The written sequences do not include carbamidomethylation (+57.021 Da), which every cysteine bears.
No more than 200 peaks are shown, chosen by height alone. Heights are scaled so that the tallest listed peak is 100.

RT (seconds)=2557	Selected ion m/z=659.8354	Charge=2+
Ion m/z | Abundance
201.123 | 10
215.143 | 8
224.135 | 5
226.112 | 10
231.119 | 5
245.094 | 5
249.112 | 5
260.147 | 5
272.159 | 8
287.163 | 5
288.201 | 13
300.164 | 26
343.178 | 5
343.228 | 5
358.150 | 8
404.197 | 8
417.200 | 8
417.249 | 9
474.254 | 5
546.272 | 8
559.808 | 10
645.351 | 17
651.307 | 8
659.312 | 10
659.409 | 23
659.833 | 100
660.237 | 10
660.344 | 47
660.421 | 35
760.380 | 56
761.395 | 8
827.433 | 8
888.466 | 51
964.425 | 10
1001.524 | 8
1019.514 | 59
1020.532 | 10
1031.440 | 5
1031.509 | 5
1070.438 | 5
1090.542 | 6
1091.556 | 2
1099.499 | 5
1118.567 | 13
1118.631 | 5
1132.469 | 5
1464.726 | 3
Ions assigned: 288.201: y2 +LR; 417.249: y3 +E; 645.351: y5 +VE; 760.380: y6 +D; 888.466: y7 +K; 1019.514: y8 +M; 1118.567: y9 +V; 559.808: y9(2+); 1001.524: y8-H2O; 272.159: a3; 651.307: p-NH3(2+); 659.833: p(2+)
Top candidate: AEVMKDVEELR [99%]
Modified residues: none
Calculated mass: 1317.6599 Da
Mass error: -2.7 ppm
Explained intensity: 51%
Observed mass: 1317.656 Da

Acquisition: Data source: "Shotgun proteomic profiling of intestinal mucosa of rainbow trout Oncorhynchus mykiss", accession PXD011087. The sample was sourced from Oncorhynchus mykiss. The sample: material: posterior intestinal mucosa; treatment: Yersinia ruckeri biotype 2 (A7959-11) bath exposure; time: 3 days post exposure; extract: FASP tryptic digest. Proteins were proteolysed with trypsin. The instrument in this experiment was TripleTOF 5600.